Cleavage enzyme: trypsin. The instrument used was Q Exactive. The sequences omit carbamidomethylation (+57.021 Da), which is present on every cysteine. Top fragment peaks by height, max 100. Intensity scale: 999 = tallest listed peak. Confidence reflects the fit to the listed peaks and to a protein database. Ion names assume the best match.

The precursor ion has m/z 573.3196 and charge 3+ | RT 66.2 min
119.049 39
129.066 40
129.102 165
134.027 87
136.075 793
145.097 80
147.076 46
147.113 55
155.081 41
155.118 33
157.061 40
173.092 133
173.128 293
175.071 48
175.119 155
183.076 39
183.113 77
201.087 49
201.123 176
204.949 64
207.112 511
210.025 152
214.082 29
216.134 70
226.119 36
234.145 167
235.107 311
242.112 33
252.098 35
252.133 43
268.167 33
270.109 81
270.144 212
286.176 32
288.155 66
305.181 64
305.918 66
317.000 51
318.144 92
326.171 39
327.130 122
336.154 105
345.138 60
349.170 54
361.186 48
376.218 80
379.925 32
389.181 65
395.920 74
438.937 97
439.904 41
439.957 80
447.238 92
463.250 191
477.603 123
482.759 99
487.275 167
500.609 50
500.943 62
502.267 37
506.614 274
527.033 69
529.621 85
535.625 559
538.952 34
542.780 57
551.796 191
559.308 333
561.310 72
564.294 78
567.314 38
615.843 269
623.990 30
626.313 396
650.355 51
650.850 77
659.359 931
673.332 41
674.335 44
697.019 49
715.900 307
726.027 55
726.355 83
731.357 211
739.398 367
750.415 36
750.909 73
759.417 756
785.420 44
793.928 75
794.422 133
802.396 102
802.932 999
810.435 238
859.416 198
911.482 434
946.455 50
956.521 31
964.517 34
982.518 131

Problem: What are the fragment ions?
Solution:
m/z 175.119: y1
m/z 561.310: y4
m/z 487.275: y8++
m/z 551.796: y9++
m/z 615.843: y10++
m/z 659.359: y11++
m/z 715.900: y12++
m/z 477.603: y12+++
m/z 759.417: y13++
m/z 506.614: y13+++
m/z 802.932: y14++
m/z 535.625: y14+++
m/z 201.123: b2
m/z 288.155: b3
m/z 673.332: y5-NH3
m/z 785.420: y6-H2O
m/z 956.521: y8-NH3
m/z 650.355: y11-H2O++
m/z 650.850: y11-NH3++
m/z 750.415: y13-H2O++
m/z 750.909: y13-NH3++
m/z 793.928: y14-H2O++
m/z 794.422: y14-NH3++
m/z 183.113: b2-H2O
m/z 270.144: b3-H2O
m/z 173.128: a2
m/z 567.314: p-H2O+++

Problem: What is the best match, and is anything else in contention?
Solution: ISSLSKEGLIERTER (confident, 99%)
Likely also present: YATALYSAASK, 2+, precursor 573.30. Ions: y1 147.113, y2 234.145, b2 235.107, y3 305.181, b3 336.154, y4 376.218, y5 463.250, y6 626.313, y7 739.398, y8 810.435, y9 911.482, y10 982.518